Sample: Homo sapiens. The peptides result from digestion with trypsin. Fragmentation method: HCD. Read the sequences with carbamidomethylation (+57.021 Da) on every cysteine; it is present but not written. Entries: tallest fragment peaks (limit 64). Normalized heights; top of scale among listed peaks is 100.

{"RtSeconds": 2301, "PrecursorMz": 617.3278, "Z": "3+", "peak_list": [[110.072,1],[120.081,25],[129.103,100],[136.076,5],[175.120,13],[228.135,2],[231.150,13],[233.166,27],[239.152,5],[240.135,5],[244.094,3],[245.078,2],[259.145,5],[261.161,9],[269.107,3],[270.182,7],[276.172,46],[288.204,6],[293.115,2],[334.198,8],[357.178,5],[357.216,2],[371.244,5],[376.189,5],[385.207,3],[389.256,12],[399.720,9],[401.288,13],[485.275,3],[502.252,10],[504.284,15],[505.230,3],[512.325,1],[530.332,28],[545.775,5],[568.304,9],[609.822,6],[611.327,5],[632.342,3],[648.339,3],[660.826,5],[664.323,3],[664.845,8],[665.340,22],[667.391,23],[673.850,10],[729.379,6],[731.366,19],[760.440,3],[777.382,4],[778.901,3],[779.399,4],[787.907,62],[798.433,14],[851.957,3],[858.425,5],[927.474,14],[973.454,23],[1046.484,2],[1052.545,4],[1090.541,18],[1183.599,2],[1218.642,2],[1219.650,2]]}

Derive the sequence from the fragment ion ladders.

Given a precursor m/z of 617.3278 and a charge of 3+, the neutral mass equals 1848.962 Da.

Start at 19.018 (water plus a proton) and follow the y series from the C-terminus:
y1 175.120: +156.102 = R
y2 288.204: +113.084 = L/I
y3 401.288: +113.084 = L/I
y4 530.332: +129.044 = E
y5 667.391: +137.059 = H
y6 798.433: +131.042 = M
y7 927.474: +129.041 = E
y8 1090.541: +163.067 = Y
y9 1218.642: +128.101 = K
From the final y ion to the full peptide (MH+): 631.33 = an unresolved gap

b series | from N-terminus | start H+ (1.007):
b2 276.172: +275.165 = a gap, perhaps F + K
b3 389.256: +113.084 = L/I
b4 504.284: +115.028 = D
b5 632.342: +128.058 = Q
b6 760.440: +128.098 = K
b8 1052.545: +292.105 = a gap, perhaps E + Y

What the steps support is <gap 275.165>LDQKYEMHELLR; they leave the rest open. Any L could be I.

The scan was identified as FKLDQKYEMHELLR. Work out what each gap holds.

275.165 Da is FK, whose residues add up to 275.163.
The peptide's calculated mass is 1848.956 Da.

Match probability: 0.99
Assignments: 175.12 is y1, 288.20 is y2, 401.29 is y3, 530.33 is y4, 667.39 is y5, 334.20 is y5^2, 798.43 is y6, 399.72 is y6^2, 927.47 is y7, 1090.54 is y8, 545.78 is y8^2, 1218.64 is y9, 609.82 is y9^2, 673.85 is y10^2, 731.37 is y11^2, 787.91 is y12^2, 851.96 is y13^2, 568.30 is y13^3, 276.17 is b2, 389.26 is b3, 504.28 is b4, 632.34 is b5, 760.44 is b6, 1052.55 is b8, 660.83 is b10^2, 512.33 is y4-H2O, 664.85 is y10-H2O^2, 665.34 is y10-NH3^2, 778.90 is y12-H2O^2, 779.40 is y12-NH3^2, 259.15 is b2-NH3, 371.24 is b3-H2O, 611.33 is parent-H2O^3, 244.09 is DQ internal, 269.11 is MH internal, 293.12 is YE internal, 357.18 is LDQ internal, 357.22 is KLD internal, 485.28 is KLDQ internal, 110.07 is imm(H), 120.08 is imm(F), 136.08 is imm(Y), 1219.65 is y9 M+1